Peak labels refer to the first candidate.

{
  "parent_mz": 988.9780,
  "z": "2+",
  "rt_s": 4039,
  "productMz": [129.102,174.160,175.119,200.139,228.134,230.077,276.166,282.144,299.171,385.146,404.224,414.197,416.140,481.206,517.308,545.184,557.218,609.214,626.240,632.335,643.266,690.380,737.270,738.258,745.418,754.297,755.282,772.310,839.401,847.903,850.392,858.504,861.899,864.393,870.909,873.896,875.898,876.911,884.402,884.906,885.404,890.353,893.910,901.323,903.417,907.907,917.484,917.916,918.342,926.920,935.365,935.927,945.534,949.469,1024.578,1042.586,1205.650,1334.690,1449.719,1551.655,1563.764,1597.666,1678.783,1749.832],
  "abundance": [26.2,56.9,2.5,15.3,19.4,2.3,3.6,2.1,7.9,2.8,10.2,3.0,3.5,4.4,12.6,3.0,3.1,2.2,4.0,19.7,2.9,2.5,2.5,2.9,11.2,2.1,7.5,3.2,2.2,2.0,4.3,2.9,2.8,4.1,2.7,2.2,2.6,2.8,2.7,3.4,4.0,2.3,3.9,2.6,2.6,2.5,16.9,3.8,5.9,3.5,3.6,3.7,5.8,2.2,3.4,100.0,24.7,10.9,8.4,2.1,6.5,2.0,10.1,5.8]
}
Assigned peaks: y1 at 175.119; a2 at 200.139; b2 at 228.134; int DN at 230.077; y2 at 276.166; b3-NH3 at 282.144; b3 at 299.171; y3 at 404.224; b4 at 414.197; int ADND at 416.140; y4 at 517.308; b6-NH3 at 626.240; y5 at 632.335; b6 at 643.266; y6 at 745.418; b7-H2O at 754.297; b7-NH3 at 755.282; b7 at 772.310; y7 at 858.504; b8-NH3 at 918.342; b8 at 935.365; y8 at 945.534; y9-H2O at 1024.578; y9 at 1042.586; y10 at 1205.650; y11 at 1334.690; y12 at 1449.719; y13 at 1563.764; y14 at 1678.783; y15 at 1749.832
Shortlist:
1) NLADNDEYPSLIDIQTR 99%
Formula: C84H133N23O32
Calculated monoisotopic mass: 1975.9487 Da
Precursor mass error: -3.7 ppm
Matched intensity: 63%
Bonds covered: 15 of 16
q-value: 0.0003
Organism: Candida albicans

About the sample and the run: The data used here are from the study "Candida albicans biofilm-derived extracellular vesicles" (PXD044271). The sample is from Candida albicans. Proteomic identification of proteins carried by extracellular vesicles isolated from 48-h biofilms of Candida albicans, used to study the vesicles' roles in caspofungin tolerance, biofilm detachment and proteolytic activity. The deposited run covers vesicles from strain SC5314. Sample details: strain: SC5314; material: biofilm-derived extracellular vesicles; medium: RPMI 1640 with HEPES; time: 48 h biofilm growth. Peptides were generated by digestion with trypsin. MS used: Q Exactive HF.